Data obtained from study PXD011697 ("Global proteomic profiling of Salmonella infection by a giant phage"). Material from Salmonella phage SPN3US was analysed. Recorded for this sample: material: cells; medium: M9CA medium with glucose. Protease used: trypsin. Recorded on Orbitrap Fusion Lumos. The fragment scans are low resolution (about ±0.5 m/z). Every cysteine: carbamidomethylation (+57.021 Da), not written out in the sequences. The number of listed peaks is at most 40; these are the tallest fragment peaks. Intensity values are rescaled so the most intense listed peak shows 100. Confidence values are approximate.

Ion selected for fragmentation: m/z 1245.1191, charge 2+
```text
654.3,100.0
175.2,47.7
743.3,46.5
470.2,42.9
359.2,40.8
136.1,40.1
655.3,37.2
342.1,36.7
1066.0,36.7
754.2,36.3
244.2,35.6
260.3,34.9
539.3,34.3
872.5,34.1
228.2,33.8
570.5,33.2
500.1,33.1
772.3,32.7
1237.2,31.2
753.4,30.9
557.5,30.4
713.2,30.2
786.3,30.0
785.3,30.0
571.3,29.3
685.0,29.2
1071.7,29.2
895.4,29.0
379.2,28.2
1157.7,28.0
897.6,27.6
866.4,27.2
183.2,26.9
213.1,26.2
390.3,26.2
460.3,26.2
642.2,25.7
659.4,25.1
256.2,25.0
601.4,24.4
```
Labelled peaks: 460.3: y4; 557.5: y5; 654.3: y6; 897.6: y8; 1157.7: y10; 772.3: y13²⁺; 1066.0: y18²⁺; 228.2: b2; 359.2: b3; 342.1: b3-NH3; 470.2: b4-NH3; 743.3: b6-NH3; 655.3: y6+i
Match: QVMQSWADAEWFLSRPPLAEK
Probability correct: 0.90
Mods: none | Molecular formula: C114H169N29O32S | Calculated monoisotopic mass: 2488.2209 Da | Precursor mass error: +1.1 ppm | Matched intensity: 38% | Cleavages seen: 8 of 20 | Precursor neutral mass: 2488.224 Da